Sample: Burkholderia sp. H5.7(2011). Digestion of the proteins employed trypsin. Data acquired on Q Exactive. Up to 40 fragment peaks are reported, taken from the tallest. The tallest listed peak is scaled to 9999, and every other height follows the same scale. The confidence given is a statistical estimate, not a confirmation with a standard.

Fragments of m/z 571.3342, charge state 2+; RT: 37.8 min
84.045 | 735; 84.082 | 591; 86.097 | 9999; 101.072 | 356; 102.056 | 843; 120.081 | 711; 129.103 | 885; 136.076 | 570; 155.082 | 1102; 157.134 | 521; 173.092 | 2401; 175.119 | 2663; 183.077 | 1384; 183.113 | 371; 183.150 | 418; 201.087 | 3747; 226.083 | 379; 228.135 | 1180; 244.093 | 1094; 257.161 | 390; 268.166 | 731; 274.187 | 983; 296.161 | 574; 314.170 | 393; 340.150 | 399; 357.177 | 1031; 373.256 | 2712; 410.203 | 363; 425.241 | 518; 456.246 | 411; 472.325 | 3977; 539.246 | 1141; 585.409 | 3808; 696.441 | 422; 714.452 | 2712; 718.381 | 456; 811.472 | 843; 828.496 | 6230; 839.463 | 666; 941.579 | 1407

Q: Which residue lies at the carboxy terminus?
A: Arginine [R].

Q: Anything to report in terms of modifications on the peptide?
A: No, none to report.

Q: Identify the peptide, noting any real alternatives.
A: EAINELVVVR
Reliability: 99%

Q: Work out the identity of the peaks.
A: {"86.097": "Imm-L/I", "828.496": "y(7)", "472.325": "y(4)", "585.409": "y(5)", "201.087": "b(2)", "373.256": "y(3)", "714.452": "y(6)", "175.119": "y(1)", "173.092": "a(2)", "941.579": "y(8)", "183.077": "b(2)-H2O", "228.135": "internal IN", "539.246": "b(5)-H2O", "244.093": "internal NE", "357.177": "internal INE", "274.187": "y(2)", "811.472": "y(7)-NH3", "102.056": "a(1)", "84.045": "Imm-E-H2O", "296.161": "b(3)-H2O", "696.441": "y(6)-H2O", "456.246": "internal NELV", "314.170": "b(3)", "257.161": "y(2)-NH3", "226.083": "internal NE-H2O", "410.203": "b(4)-H2O"}

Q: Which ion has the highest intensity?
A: That peak, m/z 86.097, is Imm-L/I: the immonium ion of leucine or isoleucine.

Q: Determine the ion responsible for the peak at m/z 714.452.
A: The identity of the m/z 714.452 peak is y(6): the last 6 residues (ELVVVR), charge 1+.

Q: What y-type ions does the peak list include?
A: y1, y2, y3, y4, y5, y6, y7 and y8.

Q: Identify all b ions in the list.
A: b2 and b3.